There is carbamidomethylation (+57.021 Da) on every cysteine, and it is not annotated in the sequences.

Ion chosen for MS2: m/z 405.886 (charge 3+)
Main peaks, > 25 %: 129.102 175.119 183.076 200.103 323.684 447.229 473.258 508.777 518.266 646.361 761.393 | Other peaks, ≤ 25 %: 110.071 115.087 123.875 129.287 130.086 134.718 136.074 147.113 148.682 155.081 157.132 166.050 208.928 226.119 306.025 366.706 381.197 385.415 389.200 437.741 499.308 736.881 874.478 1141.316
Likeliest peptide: AQAALDKANASR
Match confidence: almost certain, 99%
Monoisotopic mass: 1214.6367 Da; Species: Homo sapiens; Precursor neutral mass: 1214.636 Da
Identified fragments:
518.27,y5
761.39,y7
200.10,b2
183.08,b2-NH3
175.12,y1
447.23,y4
646.36,y6
508.78,y10++
323.68,y6++
473.26,y9++
437.74,y8++
874.48,y8
381.20,y7++

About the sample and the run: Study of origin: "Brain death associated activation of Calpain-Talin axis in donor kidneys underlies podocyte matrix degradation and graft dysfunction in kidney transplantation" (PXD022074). Material from Homo sapiens was analysed. Sample details: run type: fraction series; material: kidney cortex biopsy, pooled; fraction: gel slice 05. enzyme=trypsin. Note that the instrument was Q Exactive HF.